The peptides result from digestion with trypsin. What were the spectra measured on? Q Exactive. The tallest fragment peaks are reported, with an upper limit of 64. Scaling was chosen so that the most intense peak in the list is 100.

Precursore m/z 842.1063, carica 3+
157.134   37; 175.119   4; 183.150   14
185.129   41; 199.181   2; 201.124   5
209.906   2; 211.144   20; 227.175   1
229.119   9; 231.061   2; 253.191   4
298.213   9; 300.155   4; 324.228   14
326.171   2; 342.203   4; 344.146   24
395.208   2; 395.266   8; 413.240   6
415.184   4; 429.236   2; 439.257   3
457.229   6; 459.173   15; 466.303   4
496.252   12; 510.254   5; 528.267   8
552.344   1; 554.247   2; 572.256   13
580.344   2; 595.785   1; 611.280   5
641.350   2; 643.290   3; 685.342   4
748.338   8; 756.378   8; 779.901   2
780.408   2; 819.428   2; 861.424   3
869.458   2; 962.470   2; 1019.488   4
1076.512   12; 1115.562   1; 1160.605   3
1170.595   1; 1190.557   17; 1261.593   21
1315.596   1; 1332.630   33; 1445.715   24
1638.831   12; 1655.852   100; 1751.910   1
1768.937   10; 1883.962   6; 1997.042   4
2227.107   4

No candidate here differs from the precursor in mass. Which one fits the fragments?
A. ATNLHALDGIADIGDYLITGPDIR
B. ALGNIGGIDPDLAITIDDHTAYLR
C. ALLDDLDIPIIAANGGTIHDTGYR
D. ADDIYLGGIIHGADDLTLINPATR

Option C. For the b and y ions, the match counts are 1 for A, 3 for B, 29 for C and 3 for D.

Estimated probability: 99%
Ions assigned:
157.13 a2
175.12 y1
183.15 int IP-CO
185.13 b2
199.18 int LL-CO
201.12 int LD-CO
211.14 int IP
227.18 int LL
229.12 int LD
231.06 int DD
298.21 b3
324.23 int IPI
326.17 int DIP
342.20 int LLD
344.15 int LDD
395.21 y3
395.27 int PIIA
413.24 b4
439.26 int LDIP
457.23 int LLDD
459.17 int DDLD
466.30 int PIIAA
496.25 y4
510.25 y9(2+)
528.27 b5
580.34 int PIIAAN
595.79 y11(2+)
611.28 y5
641.35 b6
748.34 y6
756.38 b7
779.90 y15(2+)
780.41 y15(2+)+i
819.43 y16-H2O(2+)
861.42 y7
869.46 b8
962.47 y8
1019.49 y9
1076.51 y10
1170.60 y22(2+)
1190.56 y11
1261.59 y12
1315.60 y13-NH3
1332.63 y13
1445.72 y14
1638.83 y16-NH3
1655.85 y16
1751.91 y17-NH3
1768.94 y17
1883.96 y18
1997.04 y19
2227.11 y21